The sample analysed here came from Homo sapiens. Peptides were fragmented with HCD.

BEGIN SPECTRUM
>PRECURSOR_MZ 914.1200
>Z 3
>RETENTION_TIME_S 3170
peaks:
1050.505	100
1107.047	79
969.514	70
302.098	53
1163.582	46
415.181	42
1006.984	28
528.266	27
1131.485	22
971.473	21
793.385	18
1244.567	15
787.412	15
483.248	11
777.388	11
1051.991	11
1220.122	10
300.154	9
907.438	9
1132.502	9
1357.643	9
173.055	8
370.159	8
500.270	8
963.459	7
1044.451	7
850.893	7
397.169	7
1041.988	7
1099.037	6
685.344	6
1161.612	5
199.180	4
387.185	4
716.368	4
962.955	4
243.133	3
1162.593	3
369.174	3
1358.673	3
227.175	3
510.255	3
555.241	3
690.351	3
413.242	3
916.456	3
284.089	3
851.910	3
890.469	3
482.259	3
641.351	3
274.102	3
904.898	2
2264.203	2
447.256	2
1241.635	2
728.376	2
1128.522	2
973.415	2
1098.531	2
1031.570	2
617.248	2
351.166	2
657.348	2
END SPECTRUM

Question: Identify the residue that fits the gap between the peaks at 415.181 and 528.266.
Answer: A residue mass of 113.084, that of leucine or isoleucine (L/I), matches the observed gap of 113.085.

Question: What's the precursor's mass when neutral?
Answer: 2739.338 Da. Working: subtract the proton mass 1.00728 from the m/z, then multiply by 3.

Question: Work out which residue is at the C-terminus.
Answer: Tyrosine (Y).

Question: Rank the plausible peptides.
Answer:
- DGELLLSAQLDSEERDPGVPRPSPY (prob. 99%)

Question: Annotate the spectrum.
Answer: 173.055 = b(2), 199.180 = int LL-CO, 227.175 = int LL, 243.133 = int EL, 274.102 = a(3), 284.089 = b(3)-H2O, 300.154 = int GEL, 302.098 = b(3), 369.174 = int DPGV, 387.185 = a(4), 397.169 = b(4)-H2O, 413.242 = int GELL, 415.181 = b(4), 500.270 = a(5), 510.255 = b(5)-H2O, 528.266 = b(5), 641.351 = b(6), 685.344 = y(12) 2+, 716.368 = y(6), 728.376 = b(7), 793.385 = y(14) 2+, 850.893 = y(15) 2+, 907.438 = y(16) 2+, 962.955 = y(17)-NH3 2+, 963.459 = b(18) 2+, 969.514 = y(9), 971.473 = y(17) 2+, 1006.984 = y(18) 2+, 1041.988 = y(19)-NH3 2+, 1050.505 = y(19) 2+, 1098.531 = y(20)-NH3 2+, 1107.047 = y(20) 2+, 1163.582 = y(21) 2+, 1220.122 = y(22) 2+

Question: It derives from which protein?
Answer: Growth/differentiation factor 10 (GDF10, P55107), residues 216 to 240.

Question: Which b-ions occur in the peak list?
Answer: b2, b3, b4, b5, b6, b7 and b18.

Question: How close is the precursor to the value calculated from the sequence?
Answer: From the calculated m/z, 914.1190, an error of +1.1 ppm follows.

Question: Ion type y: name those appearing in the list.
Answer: y6, y9, y12, y14, y15, y16, y17, y18, y19, y20, y21 and y22.